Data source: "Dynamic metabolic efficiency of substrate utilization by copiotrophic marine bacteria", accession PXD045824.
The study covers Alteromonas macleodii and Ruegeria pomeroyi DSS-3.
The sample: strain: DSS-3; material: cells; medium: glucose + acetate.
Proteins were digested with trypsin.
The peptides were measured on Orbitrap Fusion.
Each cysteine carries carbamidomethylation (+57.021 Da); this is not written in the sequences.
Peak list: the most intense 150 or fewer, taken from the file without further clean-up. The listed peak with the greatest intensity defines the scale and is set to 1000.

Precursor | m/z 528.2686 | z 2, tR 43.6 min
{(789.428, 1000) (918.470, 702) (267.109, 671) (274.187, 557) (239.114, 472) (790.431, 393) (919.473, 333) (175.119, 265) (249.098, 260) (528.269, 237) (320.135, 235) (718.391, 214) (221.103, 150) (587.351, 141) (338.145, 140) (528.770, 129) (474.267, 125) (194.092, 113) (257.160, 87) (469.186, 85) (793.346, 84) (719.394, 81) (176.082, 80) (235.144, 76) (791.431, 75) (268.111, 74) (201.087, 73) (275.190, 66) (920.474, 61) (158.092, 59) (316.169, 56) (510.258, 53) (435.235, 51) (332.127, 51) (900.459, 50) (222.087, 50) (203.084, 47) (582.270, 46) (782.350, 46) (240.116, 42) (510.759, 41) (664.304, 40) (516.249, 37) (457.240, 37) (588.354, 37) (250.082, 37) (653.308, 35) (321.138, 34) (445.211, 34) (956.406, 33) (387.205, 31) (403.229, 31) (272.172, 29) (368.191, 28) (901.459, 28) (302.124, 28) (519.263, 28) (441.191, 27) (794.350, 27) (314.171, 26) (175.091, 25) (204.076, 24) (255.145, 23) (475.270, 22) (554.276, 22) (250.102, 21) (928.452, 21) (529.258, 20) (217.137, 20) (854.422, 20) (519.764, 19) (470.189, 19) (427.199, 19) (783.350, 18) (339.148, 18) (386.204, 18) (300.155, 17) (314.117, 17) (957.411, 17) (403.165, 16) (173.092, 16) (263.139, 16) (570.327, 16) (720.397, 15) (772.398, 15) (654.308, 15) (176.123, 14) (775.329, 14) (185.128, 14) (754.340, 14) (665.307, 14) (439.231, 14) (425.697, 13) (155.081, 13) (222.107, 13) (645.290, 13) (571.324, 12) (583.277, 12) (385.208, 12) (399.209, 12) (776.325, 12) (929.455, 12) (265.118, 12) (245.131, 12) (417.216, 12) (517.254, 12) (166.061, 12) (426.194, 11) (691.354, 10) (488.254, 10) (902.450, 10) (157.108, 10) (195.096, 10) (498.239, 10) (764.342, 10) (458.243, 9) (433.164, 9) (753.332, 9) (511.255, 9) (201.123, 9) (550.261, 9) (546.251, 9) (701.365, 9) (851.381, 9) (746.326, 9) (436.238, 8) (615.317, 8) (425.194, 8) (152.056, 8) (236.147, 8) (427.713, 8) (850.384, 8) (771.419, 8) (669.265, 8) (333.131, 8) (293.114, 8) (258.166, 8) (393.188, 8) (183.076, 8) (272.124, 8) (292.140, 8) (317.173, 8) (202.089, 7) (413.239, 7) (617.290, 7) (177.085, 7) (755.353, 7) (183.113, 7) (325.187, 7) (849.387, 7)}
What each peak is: 157.11 (y1-H2O); 158.09 (y1-NH3); 173.09 (int EA-CO); 175.09 (int AM-CO); 175.12 (y1); 176.12 (y1 M+1); 183.08 (int EA-H2O); 185.13 (int IA); 201.09 (int EA); 202.09 (int EA M+1); 203.08 (int AM); 217.14 (int MI-CO); 239.11 (a2); 240.12 (a2 M+1); 245.13 (int MI); 249.10 (b2-H2O); 250.10 (b2-H2O M+1); 257.16 (y2-NH3); 258.17 (y2-NH3 M+1); 267.11 (b2); 268.11 (b2 M+1); 274.19 (y2); 275.19 (y2 M+1); 300.16 (int AEV); 314.12 (int EAM-H2O); 314.17 (int IAE); 316.17 (int AMI); 317.17 (int AMI M+1); 320.14 (b3-H2O); 321.14 (b3-H2O M+1); 332.13 (int EAM); 333.13 (int EAM M+1); 338.15 (b3); 339.15 (b3 M+1); 386.20 (y3-NH3); 387.21 (int AMIA); 403.23 (y3); 413.24 (int IAEV); 441.19 (a4); 445.21 (int EAMI); 457.24 (y4-NH3); 458.24 (y4-NH3 M+1); 469.19 (b4); 470.19 (b4 M+1); 474.27 (y4); 475.27 (y4 M+1); 519.26 (prec-H2O++); 519.76 (prec-H2O++ M+1); 528.27 (prec++); 528.77 (prec++ M+1); 554.28 (a5); 570.33 (y5-NH3); 582.27 (b5); 583.28 (b5 M+1); 587.35 (y5); 588.35 (y5 M+1); 653.31 (b6); 654.31 (b6 M+1); 701.37 (y6-NH3); 718.39 (y6); 719.39 (y6 M+1); 720.40 (y6 M+2); 764.34 (b7-H2O); 771.42 (y7-H2O); 772.40 (y7-NH3); 782.35 (b7); 783.35 (b7 M+1); 789.43 (y7); 790.43 (y7 M+1); 791.43 (y7 M+2); 900.46 (y8-H2O); 901.46 (y8-H2O M+1); 918.47 (y8); 919.47 (y8 M+1); 920.47 (y8 M+2)
Top hit: HEAMIAEVR, probability 99%
PTMs: none; Molecular formula: C44H74N14O14S; Calculated mass: 1054.5230 Da; Precursor mass error: -0.3 ppm; Explained intensity: 83%; Backbone bonds with an ion: 8 of 8; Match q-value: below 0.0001; Source protein: Fructose-1,6-bisphosphatase (glpX, Q5LSN4); Location: 172-180; Observed mass: 1054.523 Da; Stretches of unproven order: none
Probable second peptide in the scan: VYENDYPR/2 at m/z 528.24, with 263.14 (b2); 272.17 (y2); 435.24 (y3); 550.26 (y4); 664.30 (y5); 793.35 (y6); 956.41 (y7)